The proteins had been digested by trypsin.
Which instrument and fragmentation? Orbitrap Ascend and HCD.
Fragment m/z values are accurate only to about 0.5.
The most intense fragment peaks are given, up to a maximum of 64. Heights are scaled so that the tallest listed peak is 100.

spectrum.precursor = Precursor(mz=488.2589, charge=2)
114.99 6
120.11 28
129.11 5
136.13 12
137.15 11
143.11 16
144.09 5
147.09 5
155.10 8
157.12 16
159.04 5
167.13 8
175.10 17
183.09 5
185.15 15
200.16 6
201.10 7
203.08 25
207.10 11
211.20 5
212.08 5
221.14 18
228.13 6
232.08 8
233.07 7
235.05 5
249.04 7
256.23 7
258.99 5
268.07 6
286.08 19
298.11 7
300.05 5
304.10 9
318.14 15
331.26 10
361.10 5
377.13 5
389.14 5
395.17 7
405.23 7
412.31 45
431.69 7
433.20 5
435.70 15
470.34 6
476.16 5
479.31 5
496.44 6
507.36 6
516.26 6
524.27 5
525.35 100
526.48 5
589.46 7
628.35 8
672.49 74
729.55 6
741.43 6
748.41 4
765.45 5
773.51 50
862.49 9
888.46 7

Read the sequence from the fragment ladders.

The precursor m/z of 488.2589 at charge 2+ translates to a neutral mass of 974.503 Da.

With water plus a proton (19.018) as the starting point, the y ladder from the C-terminus reads:
y? 185.15: +166.13 = residues not identified by this step
y? 298.11: +112.96 = L/I
y? 412.31: +114.20 = N
y? 525.35: +113.04 = L/I
y? 672.49: +147.14 = F
y? 773.51: +101.02 = T
y? 888.46: +114.95 = D
From the final y ion to the whole peptide (MH+): 87.05 = S

In the b series, reading runs from the N-terminus and begins at a proton (1.007):
b2 203.08: +202.07 = a gap that could be A + M, or D + S, or T + T
b3 304.10: +101.02 = T

Combined: SDTFLNL(166.13 Da). These steps give only the mass of each gap. Mass does not tell L from I, so L stands for either.

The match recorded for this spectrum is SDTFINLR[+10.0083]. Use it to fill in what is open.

166.13 Da is R[+10.0083], whose residues add up to 166.109.
Its calculated mass is 974.506 Da, and the precursor gives 974.503.

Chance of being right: 99%
Labelled peaks: y1 = 185.15, y2 = 298.11, y3 = 412.31, y4 = 525.35, y5 = 672.49, y6 = 773.51, y7 = 888.46, b2 = 203.08, b3 = 304.10, y1-H2O = 167.13, y4-H2O = 507.36, b3-H2O = 286.08, b4-H2O = 433.20, a2 = 175.10, prec-H2O^2 = 479.31, Imm-F = 120.11, y4 iso1 = 526.48